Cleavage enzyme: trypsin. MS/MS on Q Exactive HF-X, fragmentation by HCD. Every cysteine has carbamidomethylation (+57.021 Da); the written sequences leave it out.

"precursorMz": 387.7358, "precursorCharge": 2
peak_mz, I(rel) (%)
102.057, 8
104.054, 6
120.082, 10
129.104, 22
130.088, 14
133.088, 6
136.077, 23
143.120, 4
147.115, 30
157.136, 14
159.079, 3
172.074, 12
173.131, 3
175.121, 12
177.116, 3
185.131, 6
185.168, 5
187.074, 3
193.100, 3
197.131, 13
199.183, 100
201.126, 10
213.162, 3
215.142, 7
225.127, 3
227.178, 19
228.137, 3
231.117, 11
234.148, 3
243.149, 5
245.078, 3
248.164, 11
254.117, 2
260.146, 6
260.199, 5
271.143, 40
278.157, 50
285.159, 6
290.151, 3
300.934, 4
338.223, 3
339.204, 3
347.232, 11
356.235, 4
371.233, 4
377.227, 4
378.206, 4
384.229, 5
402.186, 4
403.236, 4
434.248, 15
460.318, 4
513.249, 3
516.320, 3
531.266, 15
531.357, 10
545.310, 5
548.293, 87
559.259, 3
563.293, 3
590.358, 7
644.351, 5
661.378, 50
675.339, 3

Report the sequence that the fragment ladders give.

The 2+ precursor ion, m/z 387.7358, has neutral mass 773.457 Da.

y ions in order from the C-terminus, measured from water plus a proton (19.018):
y1 147.115: +128.097 = K
y2 278.157: +131.042 = M
y3 377.227: +99.070 = V
y4 434.248: +57.021 = G
y5 548.293: +114.045 = N
y6 661.378: +113.085 = L/I
Going from the last y ion to the whole peptide (MH+): 113.09 = L/I

We match the spectrum to LLNGVMK, calculated mass 773.447 Da. The mass differences alone cannot distinguish L from I.

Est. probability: 0.99
Assigned peaks: y1+ +K (147.12), y2+ +M (278.16), y3+ +V (377.23), y4+ +G (434.25), y5+ +N (548.29), y6+ +L (661.38), b2+ +LL (227.18), y1-H2O+ (129.10), y1-NH3+ (130.09), y2-H2O+ (260.15), y5-NH3+ (531.27), y6-NH3+ (644.35), a2+ (199.18), int NG (172.07), int LN (228.14), int VM (231.12), int NGV (271.14), int LNG (285.16), int LNGV (384.23), int NGVM (402.19), immonium M (104.05)